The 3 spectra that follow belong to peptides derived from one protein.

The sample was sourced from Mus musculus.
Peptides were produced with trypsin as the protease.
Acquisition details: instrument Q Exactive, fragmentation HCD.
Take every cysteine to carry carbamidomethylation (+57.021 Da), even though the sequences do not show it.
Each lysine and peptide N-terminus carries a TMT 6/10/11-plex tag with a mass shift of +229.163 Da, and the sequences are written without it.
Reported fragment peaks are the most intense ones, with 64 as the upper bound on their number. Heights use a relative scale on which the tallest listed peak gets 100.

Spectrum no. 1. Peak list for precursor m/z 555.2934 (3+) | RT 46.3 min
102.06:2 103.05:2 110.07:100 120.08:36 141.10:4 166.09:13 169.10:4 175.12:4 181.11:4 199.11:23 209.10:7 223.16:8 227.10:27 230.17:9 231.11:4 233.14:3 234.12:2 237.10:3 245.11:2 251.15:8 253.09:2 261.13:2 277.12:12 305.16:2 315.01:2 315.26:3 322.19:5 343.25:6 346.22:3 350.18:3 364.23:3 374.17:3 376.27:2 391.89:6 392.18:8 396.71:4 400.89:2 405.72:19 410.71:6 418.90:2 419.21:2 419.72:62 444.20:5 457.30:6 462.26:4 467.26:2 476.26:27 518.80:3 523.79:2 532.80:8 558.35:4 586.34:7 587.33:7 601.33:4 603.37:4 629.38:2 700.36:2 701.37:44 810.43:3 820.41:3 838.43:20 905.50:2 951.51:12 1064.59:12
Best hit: LNEDHLLHAPEF (99%)
Marked peaks:
110.07 → imm(H)
419.72 → b5++
701.37 → b4+
120.08 → imm(F)
476.26 → b6++
227.10 → int PE
199.11 → int PE-CO
838.43 → b5+
166.09 → y1+
1064.59 → b7+
951.51 → b6+
277.12 → y2-H2O+
230.17 → cleaved tag
251.15 → int HL
392.18 → y3+
532.80 → b7++
223.16 → int HL-CO
586.34 → b3+
209.10 → int HA
410.71 → b5-H2O++
457.30 → b2+
343.25 → b1+
322.19 → int LHA
169.10 → int AP
141.10 → int AP-CO
601.33 → b8++
558.35 → a3+
181.11 → int HA-CO
374.17 → y3-H2O+
810.43 → a5+
364.23 → int HLL
820.41 → b5-H2O+
315.26 → a1+
467.26 → b6-H2O++
102.06 → imm(E)
253.09 → int DH
523.79 → b7-H2O++

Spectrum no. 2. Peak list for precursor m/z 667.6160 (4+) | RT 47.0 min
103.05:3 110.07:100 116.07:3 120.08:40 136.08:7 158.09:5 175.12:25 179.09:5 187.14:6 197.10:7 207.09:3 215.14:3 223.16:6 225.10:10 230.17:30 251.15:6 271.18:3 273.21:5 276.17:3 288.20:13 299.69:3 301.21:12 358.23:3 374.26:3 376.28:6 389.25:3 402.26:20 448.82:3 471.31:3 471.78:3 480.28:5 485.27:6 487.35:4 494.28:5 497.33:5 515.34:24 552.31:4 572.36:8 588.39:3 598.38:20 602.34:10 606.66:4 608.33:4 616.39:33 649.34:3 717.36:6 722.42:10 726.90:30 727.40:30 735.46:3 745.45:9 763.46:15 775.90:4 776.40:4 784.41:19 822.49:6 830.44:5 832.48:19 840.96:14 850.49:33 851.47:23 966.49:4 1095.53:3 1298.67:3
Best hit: ATLTFSHLN[+0.9840]KEDEGLYTIR (99%)
Marked peaks:
110.07 → imm(H)
120.08 → imm(F)
616.39 → b4+
850.49 → b6+
727.40 → y10++ 13C
726.90 → y10++
230.17 → cleaved tag
175.12 → y1+
515.34 → b3+
851.47 → y7+
402.26 → b2+
598.38 → b4-H2O+
784.41 → y11++
832.48 → b6-H2O+
763.46 → b5+
840.96 → y12++
288.20 → y2+
301.21 → b1+
722.42 → y6+
602.34 → int N[+0.9840]KE
225.10 → int SH
745.45 → b5-H2O+
136.08 → imm(Y)
197.10 → int SH-CO
822.49 → a6+
223.16 → int HL-CO
717.36 → int N[+0.9840]KED
485.27 → b7-H2O++
251.15 → int HL
187.14 → int TL-CO
273.21 → a1+
494.28 → b7++
497.33 → b3-H2O+
158.09 → y1-NH3+
966.49 → y8+
776.40 → y11-NH3++ 13C
552.31 → y4+
487.35 → a3+
775.90 → y11-NH3++
608.33 → b9++
606.66 → y13+++
374.26 → a2+
588.39 → a4+
735.46 → a5+
389.25 → y3+
271.18 → y2-NH3+
1095.53 → y9+
215.14 → int TL
207.09 → int SH-H2O
649.34 → b13+++

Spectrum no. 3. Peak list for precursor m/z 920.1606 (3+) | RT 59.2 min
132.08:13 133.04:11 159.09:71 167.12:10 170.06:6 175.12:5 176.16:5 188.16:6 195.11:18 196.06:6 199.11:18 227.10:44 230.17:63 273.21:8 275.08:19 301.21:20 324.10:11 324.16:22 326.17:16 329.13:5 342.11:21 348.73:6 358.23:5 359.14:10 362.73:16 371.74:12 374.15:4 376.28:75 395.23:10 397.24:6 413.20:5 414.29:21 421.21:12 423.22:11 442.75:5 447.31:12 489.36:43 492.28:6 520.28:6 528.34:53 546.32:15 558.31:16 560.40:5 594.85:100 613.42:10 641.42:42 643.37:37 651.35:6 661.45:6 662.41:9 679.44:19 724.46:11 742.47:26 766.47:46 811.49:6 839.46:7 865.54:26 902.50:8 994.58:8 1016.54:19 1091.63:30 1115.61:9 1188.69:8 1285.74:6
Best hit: ALNLTCNVWGDPPPEVSW[+3.9949]LK (90%)
Marked peaks:
594.85 → y8++
376.28 → y1+
159.09 → imm(W)
230.17 → cleaved tag
528.34 → b3+
766.47 → y4+
227.10 → int PE
489.36 → y2+
641.42 → b4+
643.37 → y9++
1091.63 → y7+
742.47 → b5+
865.54 → y5+
324.16 → int PPE
414.29 → b2+
301.21 → b1+
1016.54 → b7+
679.44 → y3+
275.08 → int CN
195.11 → int PP
199.11 → int PE-CO
326.17 → int PEV
546.32 → y7++
421.21 → int PPPE
423.22 → int PPEV
133.04 → imm(C(cam))
724.46 → b5-H2O+
167.12 → int PP-CO
359.14 → int WGD
613.42 → a4+
662.41 → y3-NH3+
1115.61 → b8+
902.50 → b6+
994.58 → y6+
1188.69 → y8+
273.21 → a1+
1285.74 → y9+
520.28 → int PPPEV
413.20 → int PEVS
374.15 → int CNV

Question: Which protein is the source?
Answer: Myomesin-1 (Myom1, Q62234).